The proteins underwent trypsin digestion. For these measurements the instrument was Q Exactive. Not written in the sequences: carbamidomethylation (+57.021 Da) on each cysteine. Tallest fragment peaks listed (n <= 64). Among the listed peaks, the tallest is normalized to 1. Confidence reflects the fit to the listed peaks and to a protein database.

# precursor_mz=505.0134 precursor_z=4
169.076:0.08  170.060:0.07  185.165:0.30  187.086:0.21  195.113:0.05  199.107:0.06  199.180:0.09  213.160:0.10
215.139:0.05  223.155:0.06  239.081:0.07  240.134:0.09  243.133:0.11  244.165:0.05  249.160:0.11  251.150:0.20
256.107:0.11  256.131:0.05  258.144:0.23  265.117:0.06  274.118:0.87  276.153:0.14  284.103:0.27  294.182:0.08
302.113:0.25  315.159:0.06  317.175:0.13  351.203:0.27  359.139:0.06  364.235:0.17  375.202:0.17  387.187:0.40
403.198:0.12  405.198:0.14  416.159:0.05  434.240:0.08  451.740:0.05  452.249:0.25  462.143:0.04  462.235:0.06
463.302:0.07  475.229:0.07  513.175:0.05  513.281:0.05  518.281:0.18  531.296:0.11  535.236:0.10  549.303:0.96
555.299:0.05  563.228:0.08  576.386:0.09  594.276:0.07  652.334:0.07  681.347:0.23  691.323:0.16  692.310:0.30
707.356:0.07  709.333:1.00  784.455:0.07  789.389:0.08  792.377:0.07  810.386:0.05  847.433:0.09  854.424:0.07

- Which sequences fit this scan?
  VILHLKEDQMEYIEEK 0.99

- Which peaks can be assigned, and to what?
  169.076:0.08[unknown]  170.060:0.07[unknown]  185.165:0.30[a2]  187.086:0.21[unknown]  195.113:0.05[unknown]  199.107:0.06[unknown]  199.180:0.09[unknown]  213.160:0.10[b2]
215.139:0.05[unknown]  223.155:0.06[unknown]  239.081:0.07[unknown]  240.134:0.09[unknown]  243.133:0.11[unknown]  244.165:0.05[unknown]  249.160:0.11[unknown]  251.150:0.20[unknown]
256.107:0.11[unknown]  256.131:0.05[unknown]  258.144:0.23[y2-H2O]  265.117:0.06[unknown]  274.118:0.87[unknown]  276.153:0.14[y2]  284.103:0.27[unknown]  294.182:0.08[unknown]
302.113:0.25[unknown]  315.159:0.06[unknown]  317.175:0.13[unknown]  351.203:0.27[unknown]  359.139:0.06[unknown]  364.235:0.17[int. ILH]  375.202:0.17[unknown]  387.187:0.40[y3-H2O]
403.198:0.12[unknown]  405.198:0.14[y3]  416.159:0.05[unknown]  434.240:0.08[unknown]  451.740:0.05[unknown]  452.249:0.25[unknown]  462.143:0.04[unknown]  462.235:0.06[unknown]
463.302:0.07[b4]  475.229:0.07[unknown]  513.175:0.05[unknown]  513.281:0.05[unknown]  518.281:0.18[y4]  531.296:0.11[unknown]  535.236:0.10[int. EYIE]  549.303:0.96[unknown]
555.299:0.05[unknown]  563.228:0.08[unknown]  576.386:0.09[b5]  594.276:0.07[unknown]  652.334:0.07[unknown]  681.347:0.23[y5]  691.323:0.16[unknown]  692.310:0.30[unknown]
707.356:0.07[unknown]  709.333:1.00[unknown]  784.455:0.07[unknown]  789.389:0.08[unknown]  792.377:0.07[y6-H2O]  810.386:0.05[y6]  847.433:0.09[unknown]  854.424:0.07[unknown]

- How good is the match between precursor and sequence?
  We calculate m/z 505.0132, so the error is +0.4 ppm.

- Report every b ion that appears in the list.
  b2, b4 and b5.